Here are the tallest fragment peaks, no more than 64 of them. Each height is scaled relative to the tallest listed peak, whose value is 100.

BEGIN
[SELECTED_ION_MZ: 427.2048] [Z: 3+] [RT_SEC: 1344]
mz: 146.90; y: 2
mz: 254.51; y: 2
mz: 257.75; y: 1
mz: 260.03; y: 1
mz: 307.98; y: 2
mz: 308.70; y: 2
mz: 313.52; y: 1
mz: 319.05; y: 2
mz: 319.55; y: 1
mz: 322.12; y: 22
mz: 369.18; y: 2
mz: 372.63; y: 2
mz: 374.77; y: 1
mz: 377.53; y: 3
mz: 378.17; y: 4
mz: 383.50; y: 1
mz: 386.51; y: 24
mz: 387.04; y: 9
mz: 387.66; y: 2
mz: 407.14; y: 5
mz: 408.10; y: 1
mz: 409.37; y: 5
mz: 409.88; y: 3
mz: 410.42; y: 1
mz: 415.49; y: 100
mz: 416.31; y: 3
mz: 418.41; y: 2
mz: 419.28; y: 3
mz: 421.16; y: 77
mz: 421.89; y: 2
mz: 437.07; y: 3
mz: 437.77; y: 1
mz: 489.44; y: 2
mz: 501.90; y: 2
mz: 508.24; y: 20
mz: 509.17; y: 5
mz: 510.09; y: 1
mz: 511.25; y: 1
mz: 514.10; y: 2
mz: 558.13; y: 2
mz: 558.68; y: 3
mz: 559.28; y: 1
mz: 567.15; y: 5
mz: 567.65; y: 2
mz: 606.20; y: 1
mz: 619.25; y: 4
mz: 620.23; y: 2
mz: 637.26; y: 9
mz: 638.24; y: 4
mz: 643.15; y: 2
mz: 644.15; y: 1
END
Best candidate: FFNHPESM(ox)VR
Chance of being right: 65%
Could also be: something unlisted, 35%
Interpreted peaks: b5(2+) 322.12, b6(2+) 386.51, y3 421.16, y4 508.24, y4+i 509.17, y5-H2O 619.25, y5-H2O+i 620.23, y5 637.26, y5+i 638.24, b5 643.15, b5+i 644.15

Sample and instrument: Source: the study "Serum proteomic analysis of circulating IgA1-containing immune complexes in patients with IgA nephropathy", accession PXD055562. The sample analysed here came from Homo sapiens. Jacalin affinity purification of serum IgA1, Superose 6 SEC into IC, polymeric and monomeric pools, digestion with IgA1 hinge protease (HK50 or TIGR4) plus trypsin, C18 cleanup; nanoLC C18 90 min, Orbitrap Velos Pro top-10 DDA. Sample details: material: blood serum; extract: monomeric IgA1 fraction. The protease used was trypsin. What were the spectra measured on? LTQ Orbitrap Velos. Fragment m/z values are accurate only to about 0.5.